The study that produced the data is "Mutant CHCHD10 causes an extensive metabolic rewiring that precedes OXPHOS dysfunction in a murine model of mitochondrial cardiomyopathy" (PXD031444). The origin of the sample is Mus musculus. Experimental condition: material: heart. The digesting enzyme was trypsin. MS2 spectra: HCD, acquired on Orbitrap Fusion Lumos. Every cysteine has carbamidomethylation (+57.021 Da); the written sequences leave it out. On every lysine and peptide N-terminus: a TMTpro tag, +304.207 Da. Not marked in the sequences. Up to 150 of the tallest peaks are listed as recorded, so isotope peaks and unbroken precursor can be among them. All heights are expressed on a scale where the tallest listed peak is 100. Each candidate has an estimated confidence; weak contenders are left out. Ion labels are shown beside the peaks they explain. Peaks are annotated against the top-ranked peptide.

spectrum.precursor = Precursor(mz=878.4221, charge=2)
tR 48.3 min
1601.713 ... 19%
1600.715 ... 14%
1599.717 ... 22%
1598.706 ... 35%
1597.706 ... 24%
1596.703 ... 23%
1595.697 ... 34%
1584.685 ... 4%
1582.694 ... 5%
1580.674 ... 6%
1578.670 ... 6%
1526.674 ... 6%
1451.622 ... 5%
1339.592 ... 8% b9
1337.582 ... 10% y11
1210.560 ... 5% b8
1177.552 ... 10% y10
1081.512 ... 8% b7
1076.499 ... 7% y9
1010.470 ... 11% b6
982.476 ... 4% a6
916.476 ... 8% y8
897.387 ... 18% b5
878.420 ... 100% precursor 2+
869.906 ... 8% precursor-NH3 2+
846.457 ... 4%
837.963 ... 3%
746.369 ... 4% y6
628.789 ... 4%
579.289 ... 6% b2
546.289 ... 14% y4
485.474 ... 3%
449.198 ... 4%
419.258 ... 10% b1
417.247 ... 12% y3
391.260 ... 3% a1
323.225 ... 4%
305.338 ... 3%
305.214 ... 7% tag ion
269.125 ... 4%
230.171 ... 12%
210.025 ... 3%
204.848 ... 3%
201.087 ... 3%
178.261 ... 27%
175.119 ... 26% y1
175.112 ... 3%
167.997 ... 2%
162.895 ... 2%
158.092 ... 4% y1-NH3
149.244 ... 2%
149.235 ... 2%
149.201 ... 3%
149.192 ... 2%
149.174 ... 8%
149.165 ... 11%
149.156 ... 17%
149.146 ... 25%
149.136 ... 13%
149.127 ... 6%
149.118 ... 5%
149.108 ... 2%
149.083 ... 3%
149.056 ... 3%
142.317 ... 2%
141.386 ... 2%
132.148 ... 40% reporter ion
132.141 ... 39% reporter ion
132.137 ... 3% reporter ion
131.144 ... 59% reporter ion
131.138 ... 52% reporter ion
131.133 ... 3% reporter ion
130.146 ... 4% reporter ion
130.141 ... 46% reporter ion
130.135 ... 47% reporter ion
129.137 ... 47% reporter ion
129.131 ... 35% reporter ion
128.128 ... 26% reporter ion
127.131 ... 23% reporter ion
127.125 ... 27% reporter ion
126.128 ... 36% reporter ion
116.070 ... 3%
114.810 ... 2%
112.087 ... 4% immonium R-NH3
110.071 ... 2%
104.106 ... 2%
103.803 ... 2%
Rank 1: NCTCGLAEELER
Confidence in the match: high
Other contenders: n/a
PTMs: only the fixed ones
Formula: C64[13C]7H119N19[15N]2O26S2
Calculated monoisotopic mass: 1754.8252 Da
Precursor mass error: +2.5 ppm
Order taken from the database: L10-E11